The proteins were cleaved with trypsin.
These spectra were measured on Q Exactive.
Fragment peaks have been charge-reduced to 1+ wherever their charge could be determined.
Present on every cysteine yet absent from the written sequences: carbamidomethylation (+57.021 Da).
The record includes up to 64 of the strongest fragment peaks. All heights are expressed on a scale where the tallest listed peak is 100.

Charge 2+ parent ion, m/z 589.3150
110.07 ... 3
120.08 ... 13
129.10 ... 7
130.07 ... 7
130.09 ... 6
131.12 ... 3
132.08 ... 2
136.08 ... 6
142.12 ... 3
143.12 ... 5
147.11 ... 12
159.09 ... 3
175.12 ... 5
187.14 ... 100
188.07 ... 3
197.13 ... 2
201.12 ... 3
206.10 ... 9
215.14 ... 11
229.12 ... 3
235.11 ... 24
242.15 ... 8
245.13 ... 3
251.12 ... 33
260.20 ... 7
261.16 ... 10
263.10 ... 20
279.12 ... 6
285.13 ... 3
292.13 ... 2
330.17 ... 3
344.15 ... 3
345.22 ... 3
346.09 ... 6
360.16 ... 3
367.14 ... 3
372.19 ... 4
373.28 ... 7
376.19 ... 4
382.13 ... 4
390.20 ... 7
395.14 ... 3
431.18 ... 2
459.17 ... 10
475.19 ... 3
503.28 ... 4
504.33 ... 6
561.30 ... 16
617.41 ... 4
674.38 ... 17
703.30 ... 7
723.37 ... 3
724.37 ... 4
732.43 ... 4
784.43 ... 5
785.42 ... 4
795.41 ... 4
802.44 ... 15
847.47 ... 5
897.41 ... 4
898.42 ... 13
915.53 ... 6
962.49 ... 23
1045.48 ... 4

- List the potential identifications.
    DFLQISEAVR: 99%

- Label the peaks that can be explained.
  175.12 y1, 345.22 y3, 561.30 y5, 674.38 y6, 802.44 y7, 915.53 y8, 263.10 b2, 376.19 b3, 784.43 y7-H2O, 785.42 y7-NH3, 235.11 a2, 330.17 int(ISE), 120.08 imm. F

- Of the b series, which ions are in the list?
  b2 and b3.

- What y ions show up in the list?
  y1, y3, y5, y6, y7 and y8.

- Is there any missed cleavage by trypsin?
  It has none.

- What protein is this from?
  E3 ubiquitin-protein ligase TRIM69 (Trim69, Q80X56), residues 150 to 159.